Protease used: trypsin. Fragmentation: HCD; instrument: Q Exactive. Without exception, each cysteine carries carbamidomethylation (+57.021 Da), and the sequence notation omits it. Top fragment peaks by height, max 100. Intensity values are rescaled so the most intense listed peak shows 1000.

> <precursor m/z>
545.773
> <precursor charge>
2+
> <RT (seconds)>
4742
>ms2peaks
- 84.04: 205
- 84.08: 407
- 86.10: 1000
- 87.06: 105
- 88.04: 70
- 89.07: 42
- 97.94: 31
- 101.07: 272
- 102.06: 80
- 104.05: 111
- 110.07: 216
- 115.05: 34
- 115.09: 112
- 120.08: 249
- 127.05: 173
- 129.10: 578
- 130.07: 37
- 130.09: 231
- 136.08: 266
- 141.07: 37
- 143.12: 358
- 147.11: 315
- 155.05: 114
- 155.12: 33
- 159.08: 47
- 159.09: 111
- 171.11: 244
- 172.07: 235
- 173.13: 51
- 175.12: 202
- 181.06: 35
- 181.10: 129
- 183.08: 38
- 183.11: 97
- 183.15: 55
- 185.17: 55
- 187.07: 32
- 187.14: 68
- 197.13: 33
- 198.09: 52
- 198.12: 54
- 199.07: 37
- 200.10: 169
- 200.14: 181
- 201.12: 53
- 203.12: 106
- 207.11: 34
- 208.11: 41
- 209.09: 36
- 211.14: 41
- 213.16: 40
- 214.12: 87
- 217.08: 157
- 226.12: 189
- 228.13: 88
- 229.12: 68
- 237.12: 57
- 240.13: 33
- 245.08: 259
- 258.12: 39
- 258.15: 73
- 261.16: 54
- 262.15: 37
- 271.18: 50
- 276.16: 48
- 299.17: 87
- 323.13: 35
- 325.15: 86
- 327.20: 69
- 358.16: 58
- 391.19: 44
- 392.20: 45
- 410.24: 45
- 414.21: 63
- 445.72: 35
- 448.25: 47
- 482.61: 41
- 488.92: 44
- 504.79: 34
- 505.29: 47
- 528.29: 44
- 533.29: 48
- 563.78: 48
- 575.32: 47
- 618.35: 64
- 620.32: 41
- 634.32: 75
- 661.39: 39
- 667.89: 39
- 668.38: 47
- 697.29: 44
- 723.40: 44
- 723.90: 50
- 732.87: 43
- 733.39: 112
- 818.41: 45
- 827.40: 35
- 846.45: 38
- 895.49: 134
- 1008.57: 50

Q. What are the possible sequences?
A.
* DEIVEIMNK | very likely

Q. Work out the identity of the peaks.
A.
ion	m/z
L/I immonium	86.10
y1-H2O	129.10
K-NH3 immonium	84.08
y1	147.11
b2	245.08
y1-NH3	130.09
E-H2O immonium	84.04
a2	217.08
y6	733.39
M immonium	104.05
N immonium	87.06
E immonium	102.06
y5	634.32
a1	88.04
b3	358.16
y2	261.16
y3	392.20

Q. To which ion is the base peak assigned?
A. The ion L/I immonium accounts for m/z 86.10: the immonium ion of leucine or isoleucine.

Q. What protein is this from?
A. Phosphoinositide phospholipase C (NEMVEDRAFT_v1g114299, A7SDH9), residues 124 to 132.

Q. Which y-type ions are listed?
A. y1, y2, y3, y5 and y6.